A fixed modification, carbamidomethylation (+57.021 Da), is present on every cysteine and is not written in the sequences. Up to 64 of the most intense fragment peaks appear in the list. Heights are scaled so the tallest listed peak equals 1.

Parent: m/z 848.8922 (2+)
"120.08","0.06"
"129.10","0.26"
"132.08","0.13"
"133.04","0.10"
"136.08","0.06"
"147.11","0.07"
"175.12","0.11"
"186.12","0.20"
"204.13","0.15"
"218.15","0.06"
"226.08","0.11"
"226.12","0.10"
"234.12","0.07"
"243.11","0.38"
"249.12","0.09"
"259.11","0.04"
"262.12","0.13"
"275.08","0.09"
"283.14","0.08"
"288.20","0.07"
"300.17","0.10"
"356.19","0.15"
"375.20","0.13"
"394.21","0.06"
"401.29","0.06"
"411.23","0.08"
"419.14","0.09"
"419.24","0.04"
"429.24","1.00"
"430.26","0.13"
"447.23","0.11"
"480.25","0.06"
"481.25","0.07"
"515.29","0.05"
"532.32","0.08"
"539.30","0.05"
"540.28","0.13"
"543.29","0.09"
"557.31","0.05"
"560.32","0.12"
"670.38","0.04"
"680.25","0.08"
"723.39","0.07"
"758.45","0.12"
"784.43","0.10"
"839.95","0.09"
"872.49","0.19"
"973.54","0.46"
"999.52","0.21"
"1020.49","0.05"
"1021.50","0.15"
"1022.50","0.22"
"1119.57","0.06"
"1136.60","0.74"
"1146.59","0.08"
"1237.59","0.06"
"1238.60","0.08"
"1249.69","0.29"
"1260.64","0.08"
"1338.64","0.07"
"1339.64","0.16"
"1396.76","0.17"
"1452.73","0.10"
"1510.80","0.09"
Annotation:
- y1 +K, 147.11
- y2 +G, 204.13
- y4 +PQ, 429.24
- y5 +Q, 557.31
- y6 +L, 670.38
- y7 +N, 784.43
- y9 +SQ, 999.52
- y10 +F, 1146.59
- y11 +N, 1260.64
- y1-H2O, 129.10
- y2-H2O, 186.12
- y4-H2O, 411.23
- y5-NH3, 540.28
- b2-H2O, 259.11
- b3-H2O, 419.14
- b5-H2O, 680.25
- a2, 249.12
- int(PQG), 283.14
- int(QNL), 356.19
- imm(F), 120.08
- imm(C(cam)), 133.04
Peptide: EFCNFSQNLQPQGK, 99%
PTMs: only the fixed ones
Chemical formula: C73H109N21O24S
Calculated mass: 1695.7675 Da
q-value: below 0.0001
From protein: WH1 domain-containing protein (100116286, A0A7M7HCE1)
Protein's organism: Nasonia vitripennis
Stretches of unproven order: E1-C3, S6-Q7, P11-Q12

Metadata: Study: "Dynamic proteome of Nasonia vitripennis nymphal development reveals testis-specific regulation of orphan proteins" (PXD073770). Material from Nasonia vitripennis was analysed. The digesting enzyme was trypsin. Instrument used: Q Exactive HF.